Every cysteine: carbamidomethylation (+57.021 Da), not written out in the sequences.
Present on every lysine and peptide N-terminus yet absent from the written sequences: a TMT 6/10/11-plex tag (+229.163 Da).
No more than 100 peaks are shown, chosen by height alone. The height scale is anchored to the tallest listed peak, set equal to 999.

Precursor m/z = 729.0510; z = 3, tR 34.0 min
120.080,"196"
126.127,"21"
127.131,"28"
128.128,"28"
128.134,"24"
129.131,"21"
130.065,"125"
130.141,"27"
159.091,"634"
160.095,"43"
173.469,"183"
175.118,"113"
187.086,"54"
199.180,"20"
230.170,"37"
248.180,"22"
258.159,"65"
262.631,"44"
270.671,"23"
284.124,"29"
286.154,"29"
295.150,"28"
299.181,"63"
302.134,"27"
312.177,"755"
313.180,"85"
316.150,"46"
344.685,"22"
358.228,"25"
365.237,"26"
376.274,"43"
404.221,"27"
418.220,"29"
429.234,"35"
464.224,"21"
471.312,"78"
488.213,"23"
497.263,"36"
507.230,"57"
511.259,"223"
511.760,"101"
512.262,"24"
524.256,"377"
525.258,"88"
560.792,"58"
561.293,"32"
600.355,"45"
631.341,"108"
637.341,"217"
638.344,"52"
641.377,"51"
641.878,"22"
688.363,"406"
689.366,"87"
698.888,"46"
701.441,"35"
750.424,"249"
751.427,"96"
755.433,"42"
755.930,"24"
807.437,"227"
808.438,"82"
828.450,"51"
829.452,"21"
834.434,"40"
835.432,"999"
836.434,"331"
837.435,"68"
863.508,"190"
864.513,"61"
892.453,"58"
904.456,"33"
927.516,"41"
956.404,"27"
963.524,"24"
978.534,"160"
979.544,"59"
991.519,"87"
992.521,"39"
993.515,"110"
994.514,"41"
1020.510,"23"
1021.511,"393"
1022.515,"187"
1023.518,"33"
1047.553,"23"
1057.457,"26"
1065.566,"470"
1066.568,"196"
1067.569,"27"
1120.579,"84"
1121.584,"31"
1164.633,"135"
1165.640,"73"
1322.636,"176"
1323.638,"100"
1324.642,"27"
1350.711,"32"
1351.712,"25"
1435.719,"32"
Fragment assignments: 175.118 is y1+ +R; 312.177 is y2+ +H; 524.256 is y4+ +PD; 262.631 is y4++; 637.341 is y5+ +I; 750.424 is y6+ +L; 863.508 is y7+ +L; 978.534 is y8+ +D; 1065.566 is y9+ +S; 1164.633 is y10+ +V; 1350.711 is y11+ +W; 358.228 is b2+ +AG; 471.312 is b3+ +L; 631.341 is b4+ +C; 688.363 is b5+ +G; 835.432 is b6+ +F; 1021.511 is b7+ +W; 1120.579 is b8+ +V; 1322.636 is b10+ +SD; 1435.719 is b11+ +L; 295.150 is y2-NH3+; 507.230 is y4-NH3+; 1047.553 is y9-H2O+; 807.437 is a6+; 993.515 is a7+; 258.159 is int WV-CO; 284.124 is int VSD-H2O; 286.154 is int WV; 302.134 is int VSD; 316.150 is int SDL; 429.234 is int SDLL; 488.213 is int WVSD; 120.080 is F immonium; 159.091 is W immonium; 230.170 is whole tag; 126.127 is reporter ion; 127.131 is reporter ion; 128.128 is reporter ion; 128.134 is reporter ion; 129.131 is reporter ion; 130.141 is reporter ion; 160.095 is W immonium isotope; 313.180 is y2+ isotope; 525.258 is y4+ isotope; 638.344 is y5+ isotope; 689.366 is b5+ isotope; 751.427 is y6+ isotope; 808.438 is a6+ isotope; 836.434 is b6+ isotope; 837.435 is b6+ 2nd isotope; 864.513 is y7+ isotope; 979.544 is y8+ isotope; 994.514 is a7+ isotope; 1022.515 is b7+ isotope; 1023.518 is b7+ 2nd isotope; 1066.568 is y9+ isotope; 1067.569 is y9+ 2nd isotope; 1121.584 is b8+ isotope; 1165.640 is y10+ isotope; 1323.638 is b10+ isotope; 1324.642 is b10+ 2nd isotope; 1351.712 is y11+ isotope
Suggested sequence: AGLCGFWVSDLLIPDHR
Est. probability: 99%
Elemental formula: C97[13C]4H154N25[15N]O26S; Monoisotopic mass: 2184.1353 Da; Mass error: -1.9 ppm; Taxon: Chaetomium thermophilum; Neutral mass: 2184.131 Da

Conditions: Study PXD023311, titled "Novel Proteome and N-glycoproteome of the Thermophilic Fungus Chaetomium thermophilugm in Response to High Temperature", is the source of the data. Organism of origin: Thermochaetoides thermophila. Sample details: strain: CGMCC 3.17990; material: mycelium; medium: CCM medium; time: 3 days growth; temperature: 30, 50 and 55 °C mixed in one TMT set; fraction: 18. Protease used: trypsin. The fragmentation method was HCD, and the measurements were made on Q Exactive Plus.